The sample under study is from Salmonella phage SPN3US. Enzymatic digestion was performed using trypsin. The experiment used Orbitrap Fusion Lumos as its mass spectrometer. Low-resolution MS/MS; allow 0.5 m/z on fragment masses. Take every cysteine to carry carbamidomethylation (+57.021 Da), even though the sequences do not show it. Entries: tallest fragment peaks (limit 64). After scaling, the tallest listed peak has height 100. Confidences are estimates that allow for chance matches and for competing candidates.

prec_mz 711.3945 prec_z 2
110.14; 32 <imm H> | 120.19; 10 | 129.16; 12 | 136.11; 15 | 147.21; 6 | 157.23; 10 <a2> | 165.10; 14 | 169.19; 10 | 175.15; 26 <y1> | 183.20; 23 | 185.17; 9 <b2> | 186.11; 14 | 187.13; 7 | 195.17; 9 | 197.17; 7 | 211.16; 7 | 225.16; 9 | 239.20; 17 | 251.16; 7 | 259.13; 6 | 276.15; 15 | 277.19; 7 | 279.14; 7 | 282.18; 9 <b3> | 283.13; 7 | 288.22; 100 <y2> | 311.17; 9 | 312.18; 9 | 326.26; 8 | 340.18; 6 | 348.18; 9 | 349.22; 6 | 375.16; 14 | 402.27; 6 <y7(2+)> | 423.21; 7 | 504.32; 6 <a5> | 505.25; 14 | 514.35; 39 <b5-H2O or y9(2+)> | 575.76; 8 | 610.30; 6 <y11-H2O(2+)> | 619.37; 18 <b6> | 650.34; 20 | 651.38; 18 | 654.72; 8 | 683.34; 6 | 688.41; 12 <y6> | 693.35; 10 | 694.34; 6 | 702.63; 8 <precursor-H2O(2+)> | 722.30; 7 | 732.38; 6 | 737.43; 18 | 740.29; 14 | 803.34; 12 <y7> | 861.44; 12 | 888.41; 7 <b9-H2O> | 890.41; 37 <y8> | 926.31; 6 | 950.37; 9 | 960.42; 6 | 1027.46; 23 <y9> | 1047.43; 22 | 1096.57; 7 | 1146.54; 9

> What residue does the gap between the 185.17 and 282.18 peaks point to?
The step is 97.01; proline (P) has residue mass 97.05 and matches it.

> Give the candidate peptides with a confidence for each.
LAPIHSDTALDIR
Chance of being right: 99%
Runners-up: none found

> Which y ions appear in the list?
y1, y2, y6, y7, y8 and y9.

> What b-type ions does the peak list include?
b2, b3 and b6.